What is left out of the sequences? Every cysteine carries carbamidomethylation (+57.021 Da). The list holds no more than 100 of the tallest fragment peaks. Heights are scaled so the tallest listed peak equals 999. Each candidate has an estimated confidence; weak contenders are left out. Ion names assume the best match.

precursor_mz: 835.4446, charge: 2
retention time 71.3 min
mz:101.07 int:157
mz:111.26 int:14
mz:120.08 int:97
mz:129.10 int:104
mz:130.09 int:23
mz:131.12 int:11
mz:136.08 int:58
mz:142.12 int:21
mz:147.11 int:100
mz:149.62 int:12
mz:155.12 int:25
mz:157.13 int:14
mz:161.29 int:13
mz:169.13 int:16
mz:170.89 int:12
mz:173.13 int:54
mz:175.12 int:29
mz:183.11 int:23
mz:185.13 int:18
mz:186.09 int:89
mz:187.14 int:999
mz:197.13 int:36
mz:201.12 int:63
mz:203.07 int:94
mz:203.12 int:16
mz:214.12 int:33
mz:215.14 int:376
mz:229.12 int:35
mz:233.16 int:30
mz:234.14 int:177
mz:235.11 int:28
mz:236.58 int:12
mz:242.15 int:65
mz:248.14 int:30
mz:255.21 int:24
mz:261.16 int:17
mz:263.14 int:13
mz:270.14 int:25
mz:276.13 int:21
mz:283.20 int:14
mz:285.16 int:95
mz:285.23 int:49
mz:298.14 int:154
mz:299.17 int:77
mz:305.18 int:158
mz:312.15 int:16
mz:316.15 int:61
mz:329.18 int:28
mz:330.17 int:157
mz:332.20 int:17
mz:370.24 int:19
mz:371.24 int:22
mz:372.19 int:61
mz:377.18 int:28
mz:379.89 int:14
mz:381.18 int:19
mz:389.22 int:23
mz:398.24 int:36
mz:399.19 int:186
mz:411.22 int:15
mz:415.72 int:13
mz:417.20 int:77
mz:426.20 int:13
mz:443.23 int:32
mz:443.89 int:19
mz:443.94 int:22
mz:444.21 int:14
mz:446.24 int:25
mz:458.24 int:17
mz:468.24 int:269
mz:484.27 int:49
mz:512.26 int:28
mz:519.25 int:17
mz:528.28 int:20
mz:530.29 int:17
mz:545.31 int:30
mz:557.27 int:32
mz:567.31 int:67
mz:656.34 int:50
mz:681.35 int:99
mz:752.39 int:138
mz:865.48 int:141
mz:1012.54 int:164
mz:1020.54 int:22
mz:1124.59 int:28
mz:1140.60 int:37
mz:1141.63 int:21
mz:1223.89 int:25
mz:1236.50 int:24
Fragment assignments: 120.08 is immonium F, 129.10 is y(1)-H2O, 130.09 is y(1)-NH3, 136.08 is immonium Y, 147.11 is y(1), 157.13 is LA-CO internal, 173.13 is SL-CO internal, 183.11 is SL-H2O internal, 185.13 is LA internal, 186.09 is AN internal, 187.14 is a(2), 197.13 is b(2)-H2O, 201.12 is SL internal, 203.07 is DS internal, 214.12 is NV internal, 215.14 is b(2), 229.12 is LD internal, 233.16 is FL-CO internal, 234.14 is y(2), 235.11 is YA internal, 242.15 is LQ internal, 248.14 is QF-CO internal, 261.16 is FL internal, 263.14 is VY internal, 276.13 is QF internal, 285.16 is ANV internal, 298.14 is LDS-H2O internal, 299.17 is LAN internal, 305.18 is y(3), 312.15 is b(3)-H2O, 316.15 is LDS internal, 329.18 is SLQ internal, 330.17 is b(3), 377.18 is NVY internal, 389.22 is LQF internal, 398.24 is LANV internal, 399.19 is b(4)-H2O, 417.20 is b(4), 446.24 is FLAN internal, 468.24 is y(4), 530.29 is b(5), 567.31 is y(5), 681.35 is y(6), 752.39 is y(7), 865.48 is y(8), 1012.54 is y(9), 1140.60 is y(10)
ID: TLDSLQFLANVYASK
Confidence: 99%
Mods: none; Molecular formula: C76H120N18O24; Precursor error: +1.4 ppm; Explained intensity: 81%; Cleavages seen: 13 of 14; Protein: RNA-binding protein KhpB (khpB, A0AAE6M8Q9); Measured neutral mass: 1668.875 Da; Residues whose order the peaks leave open: T1-L2

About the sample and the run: Comparative genomics of bovine digital dermatitis treponemes, human treponemes and a bovine gastrointestinal treponeme, supported by shotgun proteomics of the sequenced strains grown in routine culture. Proteomes were used to confirm expression of genes unique to bovine strains, such as the phosphate utilisation cluster and the mannuronic acid sugar pathway. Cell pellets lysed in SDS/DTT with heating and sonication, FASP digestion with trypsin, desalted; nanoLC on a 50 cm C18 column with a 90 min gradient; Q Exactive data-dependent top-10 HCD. The sample: material: cell pellet. Digestion: trypsin. Instrument: Q Exactive.